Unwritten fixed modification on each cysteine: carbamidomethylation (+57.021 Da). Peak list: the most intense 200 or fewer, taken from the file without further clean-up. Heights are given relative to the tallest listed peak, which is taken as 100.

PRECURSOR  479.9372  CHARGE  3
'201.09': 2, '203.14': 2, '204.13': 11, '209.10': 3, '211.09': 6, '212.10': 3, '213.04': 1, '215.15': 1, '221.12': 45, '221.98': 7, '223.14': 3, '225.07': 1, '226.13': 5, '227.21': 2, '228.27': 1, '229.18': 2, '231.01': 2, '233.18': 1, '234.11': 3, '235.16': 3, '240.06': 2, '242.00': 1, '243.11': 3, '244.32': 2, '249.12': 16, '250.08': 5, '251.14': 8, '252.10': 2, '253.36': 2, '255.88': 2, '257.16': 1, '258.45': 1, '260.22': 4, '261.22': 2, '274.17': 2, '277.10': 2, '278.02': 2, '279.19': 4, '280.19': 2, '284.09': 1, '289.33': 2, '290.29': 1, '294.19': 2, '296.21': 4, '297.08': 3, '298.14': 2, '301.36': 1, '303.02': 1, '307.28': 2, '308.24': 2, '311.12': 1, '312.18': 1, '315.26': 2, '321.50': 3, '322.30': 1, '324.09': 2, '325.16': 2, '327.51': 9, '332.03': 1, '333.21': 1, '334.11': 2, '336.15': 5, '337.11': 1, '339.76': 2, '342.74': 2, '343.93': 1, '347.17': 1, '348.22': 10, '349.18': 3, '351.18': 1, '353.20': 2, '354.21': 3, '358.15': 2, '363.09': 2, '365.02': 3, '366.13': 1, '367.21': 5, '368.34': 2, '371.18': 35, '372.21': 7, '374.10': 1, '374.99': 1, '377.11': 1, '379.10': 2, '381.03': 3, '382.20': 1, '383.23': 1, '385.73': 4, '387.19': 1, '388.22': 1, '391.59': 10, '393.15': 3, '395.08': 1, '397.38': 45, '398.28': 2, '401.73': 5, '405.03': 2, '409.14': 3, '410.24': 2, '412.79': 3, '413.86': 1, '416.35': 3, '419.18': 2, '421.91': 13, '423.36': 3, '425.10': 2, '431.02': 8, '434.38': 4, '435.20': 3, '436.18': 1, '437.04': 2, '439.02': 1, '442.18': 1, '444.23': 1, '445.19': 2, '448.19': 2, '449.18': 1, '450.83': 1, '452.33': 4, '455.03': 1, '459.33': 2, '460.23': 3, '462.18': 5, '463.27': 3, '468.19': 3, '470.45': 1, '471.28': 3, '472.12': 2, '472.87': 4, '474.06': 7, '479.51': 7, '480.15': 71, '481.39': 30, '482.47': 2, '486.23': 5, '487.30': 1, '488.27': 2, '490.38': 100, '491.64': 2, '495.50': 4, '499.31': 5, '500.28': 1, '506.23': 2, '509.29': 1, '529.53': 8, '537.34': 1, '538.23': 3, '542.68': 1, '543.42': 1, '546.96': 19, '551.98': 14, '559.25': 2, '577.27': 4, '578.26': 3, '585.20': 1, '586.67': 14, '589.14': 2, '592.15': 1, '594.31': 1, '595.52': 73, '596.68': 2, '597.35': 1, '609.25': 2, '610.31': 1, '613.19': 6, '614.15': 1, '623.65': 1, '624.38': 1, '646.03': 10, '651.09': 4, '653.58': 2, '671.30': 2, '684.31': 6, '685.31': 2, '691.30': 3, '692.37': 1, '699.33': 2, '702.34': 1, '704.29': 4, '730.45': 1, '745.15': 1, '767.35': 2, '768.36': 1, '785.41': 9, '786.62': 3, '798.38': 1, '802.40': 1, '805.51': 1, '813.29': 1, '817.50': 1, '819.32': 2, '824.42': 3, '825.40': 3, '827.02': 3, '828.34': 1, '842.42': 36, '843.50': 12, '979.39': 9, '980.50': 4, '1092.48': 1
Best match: FTPLHGTANKPVR
Confidence: 0.99
Other contenders: nothing close
Modifications: none; Elemental formula: C65H104N20O17; Monoisotopic mass: 1436.7888 Da; Bonds covered: 11 of 12; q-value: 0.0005; From protein: Phosphoglucomutase (pgcA, P18159); Residues: 234-246; Termini: one end was not made by the enzyme; Order not fixed by the main ion series: V12-R13
Matched peaks:
- 490.38: y9 2+
- 595.52: y11 2+
- 221.12: a2
- 397.38: y11 3+
- 842.42: y8
- 371.18: y3
- 546.96: y10 2+
- 249.12: b2
- 421.91: y8 2+
- 843.50: y8 isotope
- 646.03: y12 2+
- 327.51: b6 2+ or y9 3+
- 979.39: y9
- 785.41: y7
- 372.21: y3 isotope
- 684.31: y6
- 499.31: y4
- 980.50: y9 isotope
- 825.40: b8
- 354.21: y3-NH3
- 393.15: y7 2+
- 353.20: y3-H2O
- 274.17: y2
- 685.31: y6 isotope
- 500.28: y4 isotope

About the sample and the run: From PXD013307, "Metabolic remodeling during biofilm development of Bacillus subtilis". Source species: Bacillus subtilis subsp. subtilis NCIB 3610 = ATCC 6051 = DSM 10. Sample conditions: strain: NCIB 3610; material: pellicle biofilm cells; time: 32 h. Enzymatic digestion was performed using trypsin. MS/MS fragmentation: HCD. Fragment m/z values are accurate only to about 0.5.